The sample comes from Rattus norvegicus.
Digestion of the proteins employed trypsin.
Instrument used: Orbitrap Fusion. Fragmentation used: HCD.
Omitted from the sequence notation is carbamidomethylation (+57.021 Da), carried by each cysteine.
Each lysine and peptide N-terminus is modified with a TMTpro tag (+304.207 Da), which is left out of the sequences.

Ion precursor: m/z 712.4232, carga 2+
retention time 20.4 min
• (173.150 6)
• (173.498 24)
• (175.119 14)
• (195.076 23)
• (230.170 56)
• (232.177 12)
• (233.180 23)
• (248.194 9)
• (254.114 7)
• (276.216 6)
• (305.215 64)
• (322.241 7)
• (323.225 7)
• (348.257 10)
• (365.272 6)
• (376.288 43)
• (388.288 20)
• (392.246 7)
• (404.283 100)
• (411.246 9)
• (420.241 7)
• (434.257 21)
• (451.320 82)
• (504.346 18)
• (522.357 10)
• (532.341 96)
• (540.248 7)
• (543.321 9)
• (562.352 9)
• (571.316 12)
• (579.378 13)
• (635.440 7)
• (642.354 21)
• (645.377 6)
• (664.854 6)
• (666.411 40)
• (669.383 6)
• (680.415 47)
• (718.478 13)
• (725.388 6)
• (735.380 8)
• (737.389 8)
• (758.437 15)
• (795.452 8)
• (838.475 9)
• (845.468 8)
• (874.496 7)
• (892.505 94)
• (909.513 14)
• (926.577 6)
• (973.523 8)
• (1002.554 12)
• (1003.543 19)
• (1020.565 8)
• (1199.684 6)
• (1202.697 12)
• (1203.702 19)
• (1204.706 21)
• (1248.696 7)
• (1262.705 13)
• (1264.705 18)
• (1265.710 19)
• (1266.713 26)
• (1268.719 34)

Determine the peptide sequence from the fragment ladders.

For precursor m/z 712.4232 and charge 2+: neutral mass 1422.832 Da.

Series: y; read from: C-terminus; start: water plus a proton (19.018):
y1 451.320: +432.302 = K(+304.21)
y2 579.378: +128.058 = Q
y3 666.411: +87.033 = S
y4 795.452: +129.041 = E
y5 892.505: +97.053 = P
y6 1020.565: +128.060 = Q
Delta (MH+ - last y): 403.27 = V with the terminal +304.21

The b series is read from the N-terminus and starts from a proton (1.007):
b1 404.283: +403.276 = V with the terminal +304.21
b2 532.341: +128.058 = Q
b4 758.437: +226.096 = a gap, perhaps E + P
b5 845.468: +87.031 = S
b6 973.523: +128.055 = Q
Subtracting water and the last b ion from MH+: 432.31 = K(+304.21)

Result: VQPESQK, 1422.833 Da (calculated).

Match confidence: confident
Identified fragments:
404.283 → b1
532.341 → b2
892.505 → y5
451.320 → y1
305.215 → whole tag
376.288 → a1
666.411 → y3
1003.543 → y6-NH3
504.346 → a2
758.437 → b4
579.378 → y2
1002.554 → y6-H2O
562.352 → y2-NH3
1020.565 → y6
973.523 → b6
845.468 → b5
795.452 → y4
874.496 → y5-H2O